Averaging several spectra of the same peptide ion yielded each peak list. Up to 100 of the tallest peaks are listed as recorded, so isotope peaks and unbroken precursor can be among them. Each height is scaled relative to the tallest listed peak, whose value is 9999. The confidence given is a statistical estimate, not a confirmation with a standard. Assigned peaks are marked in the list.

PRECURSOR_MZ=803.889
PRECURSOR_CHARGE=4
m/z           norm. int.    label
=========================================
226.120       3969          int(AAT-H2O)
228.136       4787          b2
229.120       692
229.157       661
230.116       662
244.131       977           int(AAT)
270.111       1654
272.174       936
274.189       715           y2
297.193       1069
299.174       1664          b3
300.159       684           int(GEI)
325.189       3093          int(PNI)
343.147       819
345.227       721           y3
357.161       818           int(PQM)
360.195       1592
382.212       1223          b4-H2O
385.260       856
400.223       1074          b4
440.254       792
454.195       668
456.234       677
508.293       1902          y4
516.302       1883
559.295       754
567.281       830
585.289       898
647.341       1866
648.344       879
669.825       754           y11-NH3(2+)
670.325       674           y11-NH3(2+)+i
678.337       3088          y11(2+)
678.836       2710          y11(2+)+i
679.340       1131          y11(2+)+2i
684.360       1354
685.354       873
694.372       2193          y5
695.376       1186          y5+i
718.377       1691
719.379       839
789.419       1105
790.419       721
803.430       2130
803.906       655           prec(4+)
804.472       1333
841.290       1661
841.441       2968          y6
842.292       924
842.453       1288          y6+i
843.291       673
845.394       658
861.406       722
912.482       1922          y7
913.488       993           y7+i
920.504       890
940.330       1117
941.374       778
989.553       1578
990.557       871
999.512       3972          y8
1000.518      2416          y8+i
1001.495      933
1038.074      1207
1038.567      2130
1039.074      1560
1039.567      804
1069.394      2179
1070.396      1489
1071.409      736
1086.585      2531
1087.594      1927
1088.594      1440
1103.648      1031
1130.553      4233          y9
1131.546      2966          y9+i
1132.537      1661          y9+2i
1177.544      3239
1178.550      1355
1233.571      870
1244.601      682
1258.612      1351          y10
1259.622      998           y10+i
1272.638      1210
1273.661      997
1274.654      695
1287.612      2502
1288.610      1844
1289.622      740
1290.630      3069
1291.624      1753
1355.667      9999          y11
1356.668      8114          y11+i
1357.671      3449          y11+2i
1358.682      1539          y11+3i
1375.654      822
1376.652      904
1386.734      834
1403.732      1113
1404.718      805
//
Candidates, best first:
  (+43.01)-IAATMDNAQKGEIM(+15.99)PNIPQMSAFWYAVR [85%]
  (+43.01)-IAATM(+15.99)DNAQKGEIMPNIPQMSAFWYAVR [10%]
Same sequence; the site is what is uncertain.
Formula: C141H218N38O42S3
Explained intensity: 51%
Stretches of unproven order: I1-A2, M5-I17, V27-R28

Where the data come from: Sampled organism(s): Escherichia coli. How were the ions fragmented? By HCD.